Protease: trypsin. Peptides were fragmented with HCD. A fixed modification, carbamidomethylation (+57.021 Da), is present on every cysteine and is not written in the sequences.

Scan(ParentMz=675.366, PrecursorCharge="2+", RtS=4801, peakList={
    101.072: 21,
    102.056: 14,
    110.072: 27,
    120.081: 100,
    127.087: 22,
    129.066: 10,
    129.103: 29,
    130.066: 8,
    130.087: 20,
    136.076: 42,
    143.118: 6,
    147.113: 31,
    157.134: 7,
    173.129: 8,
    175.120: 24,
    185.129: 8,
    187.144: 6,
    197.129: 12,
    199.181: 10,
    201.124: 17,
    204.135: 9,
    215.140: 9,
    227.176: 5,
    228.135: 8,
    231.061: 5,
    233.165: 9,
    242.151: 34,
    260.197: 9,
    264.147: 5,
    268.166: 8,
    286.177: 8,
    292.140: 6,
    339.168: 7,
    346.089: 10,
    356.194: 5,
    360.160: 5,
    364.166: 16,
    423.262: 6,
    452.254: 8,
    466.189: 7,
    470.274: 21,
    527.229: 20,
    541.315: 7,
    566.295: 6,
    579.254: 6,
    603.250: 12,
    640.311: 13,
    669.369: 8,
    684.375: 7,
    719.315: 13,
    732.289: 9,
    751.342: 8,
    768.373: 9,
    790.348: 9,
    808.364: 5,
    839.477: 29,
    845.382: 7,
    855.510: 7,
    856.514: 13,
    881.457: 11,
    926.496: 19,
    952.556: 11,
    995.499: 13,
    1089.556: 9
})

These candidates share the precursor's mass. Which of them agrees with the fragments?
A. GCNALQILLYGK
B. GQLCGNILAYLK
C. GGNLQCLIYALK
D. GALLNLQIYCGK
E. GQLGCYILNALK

Best fit: D

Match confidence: secure, 99%
Peak annotations:
  101.072 a(2)
  129.066 b(2)
  129.103 y(1)-H2O
  130.087 y(1)-NH3
  136.076 imm(Y)
  147.113 y(1)
  204.135 y(2)
  242.151 b(3)
  356.194 int(NLQ)
  364.166 y(3)
  452.254 b(5)-NH3
  527.229 y(4)
  640.311 y(5)
  751.342 y(6)-NH3
  768.373 y(6)
  881.457 y(7)
  995.499 y(8)
Likely also present: LATLLGLQAPPTR [z=2] - y(1) 175.120, b(2) 185.129, b(3) 286.177, y(4) 470.274, y(6) 669.369, y(8) 839.477, y(9) 952.556